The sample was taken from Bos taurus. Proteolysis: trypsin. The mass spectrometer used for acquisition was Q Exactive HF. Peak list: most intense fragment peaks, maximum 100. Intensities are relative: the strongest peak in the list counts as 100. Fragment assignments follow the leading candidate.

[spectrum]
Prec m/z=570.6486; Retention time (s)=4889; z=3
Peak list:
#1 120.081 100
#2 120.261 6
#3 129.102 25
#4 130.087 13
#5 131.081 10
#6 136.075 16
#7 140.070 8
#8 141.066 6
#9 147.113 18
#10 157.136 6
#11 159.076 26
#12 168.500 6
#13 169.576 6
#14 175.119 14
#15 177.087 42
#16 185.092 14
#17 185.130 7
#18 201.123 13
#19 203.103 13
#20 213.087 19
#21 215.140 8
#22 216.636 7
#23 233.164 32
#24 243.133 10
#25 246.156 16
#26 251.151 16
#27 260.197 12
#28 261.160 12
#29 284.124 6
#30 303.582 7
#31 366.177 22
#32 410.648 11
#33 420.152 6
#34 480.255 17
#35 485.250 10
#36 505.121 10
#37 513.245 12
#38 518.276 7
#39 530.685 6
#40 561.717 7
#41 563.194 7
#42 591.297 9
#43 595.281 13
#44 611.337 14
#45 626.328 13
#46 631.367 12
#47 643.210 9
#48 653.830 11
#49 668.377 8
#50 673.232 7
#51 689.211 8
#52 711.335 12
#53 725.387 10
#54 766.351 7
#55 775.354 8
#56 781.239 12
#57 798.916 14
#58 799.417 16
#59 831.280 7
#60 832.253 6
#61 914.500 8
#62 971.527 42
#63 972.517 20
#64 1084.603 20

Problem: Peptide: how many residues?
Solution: The peptide has 14 residues.

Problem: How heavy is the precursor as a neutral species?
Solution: 1708.924 Da. Working: subtract the proton mass 1.00728 from the m/z, then multiply by 3.

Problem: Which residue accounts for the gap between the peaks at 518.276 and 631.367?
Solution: gap=113.091; residue=leucine or isoleucine (L/I); residue mass=113.084

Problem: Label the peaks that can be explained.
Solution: imm F 120.081; y1-18 129.102; y1-17 130.087; y1 147.113; a2 233.164; y2 260.197; b2 261.160; internal DLH 366.177; internal FDLH 513.245; y4 518.276; y10^2 611.337; b5 626.328; y5 631.367; y12^2 725.387; y13^2 798.916; y13^2 M+1 799.417; y7 914.500; y8 971.527; y9 1084.603

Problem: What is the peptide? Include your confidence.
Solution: IFDLHLGPWLEELK (confident, 99%)